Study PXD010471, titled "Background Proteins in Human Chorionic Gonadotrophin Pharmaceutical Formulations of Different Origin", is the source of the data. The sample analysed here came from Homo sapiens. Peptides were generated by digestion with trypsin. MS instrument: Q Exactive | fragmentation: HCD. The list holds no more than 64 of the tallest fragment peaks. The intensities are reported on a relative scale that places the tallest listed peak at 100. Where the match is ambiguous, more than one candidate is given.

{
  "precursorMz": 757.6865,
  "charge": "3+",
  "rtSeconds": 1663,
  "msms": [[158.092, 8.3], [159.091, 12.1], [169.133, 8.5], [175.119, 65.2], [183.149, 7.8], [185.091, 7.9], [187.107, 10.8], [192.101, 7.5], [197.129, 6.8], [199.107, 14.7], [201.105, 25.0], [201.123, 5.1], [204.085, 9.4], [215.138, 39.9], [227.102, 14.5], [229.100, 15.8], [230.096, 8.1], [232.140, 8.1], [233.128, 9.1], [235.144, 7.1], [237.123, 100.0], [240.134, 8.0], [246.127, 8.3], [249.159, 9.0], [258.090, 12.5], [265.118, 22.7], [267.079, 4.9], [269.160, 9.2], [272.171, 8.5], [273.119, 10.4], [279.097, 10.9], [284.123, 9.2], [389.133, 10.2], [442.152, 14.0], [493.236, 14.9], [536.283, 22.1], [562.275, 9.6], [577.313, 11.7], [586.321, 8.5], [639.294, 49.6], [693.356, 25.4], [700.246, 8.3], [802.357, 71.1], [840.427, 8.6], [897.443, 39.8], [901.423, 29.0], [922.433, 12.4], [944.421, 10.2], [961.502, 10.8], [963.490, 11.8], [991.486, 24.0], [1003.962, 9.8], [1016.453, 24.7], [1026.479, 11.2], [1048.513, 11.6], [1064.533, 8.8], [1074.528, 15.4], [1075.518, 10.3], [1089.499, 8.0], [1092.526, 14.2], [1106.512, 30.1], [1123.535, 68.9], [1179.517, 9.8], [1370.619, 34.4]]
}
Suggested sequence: TYGVRPSTETYDVYCFVDR
Estimated confidence: 99%
Modifications: none
Monoisotopic mass: 2270.0314 Da
Precursor mass error: +2.8 ppm
Intensity explained: 50%
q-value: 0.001
Source protein: Aggrecan core protein (ACAN, P16112)
Location: 557-575
Order not shown by the fragments: T1-Y2, G3-R5, P6-E9, F16-D18
Peak labels:
158.092  y1-NH3
175.119  y1
185.091  PS internal
237.123  a2
265.118  b2
267.079  YC internal
273.119  y2-NH3
279.097  YD internal
536.283  y4
577.313  b5
639.294  y5
802.357  y6
901.423  y7
963.490  a9
991.486  b9
1003.962  y17 2+
1016.453  y8
1064.533  a10
1074.528  b10-H2O
1075.518  b10-NH3
1092.526  b10
1179.517  y9
1370.619  b12